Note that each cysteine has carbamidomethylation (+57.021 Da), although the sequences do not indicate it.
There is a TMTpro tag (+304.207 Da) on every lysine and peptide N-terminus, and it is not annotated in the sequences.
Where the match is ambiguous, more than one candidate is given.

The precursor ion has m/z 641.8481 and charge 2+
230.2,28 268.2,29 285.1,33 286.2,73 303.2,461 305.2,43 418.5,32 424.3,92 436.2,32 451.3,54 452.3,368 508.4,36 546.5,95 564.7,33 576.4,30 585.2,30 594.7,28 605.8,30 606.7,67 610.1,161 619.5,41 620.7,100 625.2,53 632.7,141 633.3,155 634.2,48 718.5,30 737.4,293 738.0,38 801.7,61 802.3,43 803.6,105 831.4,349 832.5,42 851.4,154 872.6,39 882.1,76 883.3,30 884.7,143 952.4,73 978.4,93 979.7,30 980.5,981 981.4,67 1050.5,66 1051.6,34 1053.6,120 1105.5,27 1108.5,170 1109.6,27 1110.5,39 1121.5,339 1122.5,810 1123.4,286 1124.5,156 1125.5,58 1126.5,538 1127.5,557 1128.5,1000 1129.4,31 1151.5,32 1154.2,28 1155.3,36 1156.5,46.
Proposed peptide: FWVNEQR
P(correct): 85%
Could also be: -
PTMs: only the fixed ones
Calculated monoisotopic mass: 1281.6791 Da
Precursor mass error: +2.0 ppm
Explained intensity: 35%
Cleavages seen: 5 of 6
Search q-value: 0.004
Protein match: Retinal-specific phospholipid-transporting ATPase ABCA4 (Abca4, O35600)
Residues: 1549-1555
Neutral mass: 1281.682 Da
Labelled peaks: 285.1 y2-H2O; 286.2 y2-NH3; 303.2 y2; 424.3 a1; 452.3 b1; 632.7 parent-H2O^2; 737.4 b3; 831.4 y6; 832.5 y6 isotope; 851.4 b4; 980.5 b5; 981.4 b5 isotope; 1108.5 b6; 1109.6 b6 isotope

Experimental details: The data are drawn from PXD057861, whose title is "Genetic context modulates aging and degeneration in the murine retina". The sample material stems from Mus musculus. The sample: material: retina; mixed conditions: nine mouse strains at 4, 12 and 18 months, both sexes, plus pooled carrier channel. Proteins were subjected to digestion with trypsin. Data were collected with CID fragmentation on Orbitrap Eclipse. Fragment m/z values are accurate only to about 0.5.